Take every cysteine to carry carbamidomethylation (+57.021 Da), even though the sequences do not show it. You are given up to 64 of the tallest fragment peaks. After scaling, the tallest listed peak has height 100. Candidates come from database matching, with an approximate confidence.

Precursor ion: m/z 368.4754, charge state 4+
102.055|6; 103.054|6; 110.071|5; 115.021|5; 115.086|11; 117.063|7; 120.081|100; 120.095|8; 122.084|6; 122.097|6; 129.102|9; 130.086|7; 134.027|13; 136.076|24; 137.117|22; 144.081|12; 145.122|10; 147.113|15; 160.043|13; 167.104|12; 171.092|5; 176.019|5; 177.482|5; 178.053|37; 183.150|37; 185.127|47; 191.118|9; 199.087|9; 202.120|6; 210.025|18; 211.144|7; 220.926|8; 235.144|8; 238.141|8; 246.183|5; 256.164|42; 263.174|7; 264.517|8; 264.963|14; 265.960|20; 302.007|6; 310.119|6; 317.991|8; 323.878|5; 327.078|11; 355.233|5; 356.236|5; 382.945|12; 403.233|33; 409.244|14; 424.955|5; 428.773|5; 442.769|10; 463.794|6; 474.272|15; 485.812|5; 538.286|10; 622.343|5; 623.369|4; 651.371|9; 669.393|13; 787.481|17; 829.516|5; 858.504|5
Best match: LR(+10)EELK(+8)PIAFAR(+10)
Confidence: 0.99
Mods: a heavy SILAC label on R2, a heavy SILAC label on K6 and a heavy SILAC label on R12
Monoisotopic mass: 1469.8713 Da
Precursor error: +0.8 ppm
Cleavages seen: 9 of 11
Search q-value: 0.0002
Protein match: Lipoamide acyltransferase component of branched-chain alpha-keto acid dehydrogenase complex, mitochondrial (DBT, P11182)
Location: 290-301
Taxon: Homo sapiens
Precursor neutral mass: 1469.872 Da
Order not shown by the fragments: L1-E3
Fragment ions:
102.055|6 "E immonium"; 103.054|6 "?"; 110.071|5 "?"; 115.021|5 "?"; 115.086|11 "?"; 117.063|7 "?"; 120.081|100 "F immonium"; 120.095|8 "?"; 122.084|6 "?"; 122.097|6 "?"; 129.102|9 "?"; 130.086|7 "?"; 134.027|13 "?"; 136.076|24 "?"; 137.117|22 "?"; 144.081|12 "?"; 145.122|10 "?"; 147.113|15 "?"; 160.043|13 "?"; 167.104|12 "?"; 171.092|5 "?"; 176.019|5 "?"; 177.482|5 "?"; 178.053|37 "?"; 183.150|37 "?"; 185.127|47 "y1"; 191.118|9 "?"; 199.087|9 "?"; 202.120|6 "y3++"; 210.025|18 "?"; 211.144|7 "?"; 220.926|8 "?"; 235.144|8 "?"; 238.141|8 "?"; 246.183|5 "?"; 256.164|42 "y2"; 263.174|7 "b2-NH3"; 264.517|8 "?"; 264.963|14 "?"; 265.960|20 "?"; 302.007|6 "?"; 310.119|6 "?"; 317.991|8 "?"; 323.878|5 "?"; 327.078|11 "?"; 355.233|5 "?"; 356.236|5 "?"; 382.945|12 "?"; 403.233|33 "y3"; 409.244|14 "b3"; 424.955|5 "?"; 428.773|5 "?"; 442.769|10 "b7++"; 463.794|6 "?"; 474.272|15 "y4"; 485.812|5 "?"; 538.286|10 "b4"; 622.343|5 "?"; 623.369|4 "?"; 651.371|9 "b5"; 669.393|13 "?"; 787.481|17 "b6"; 829.516|5 "?"; 858.504|5 "?"

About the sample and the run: The sample was prepared from Homo sapiens. Recorded for this sample: strain: HEK293; material: cells; extract: streptavidin pulldown; silac mix: light naive cells vs heavy SBP-tagged eIF4A1-expressing cells. Proteins were subjected to digestion with trypsin. Data were collected on Q Exactive.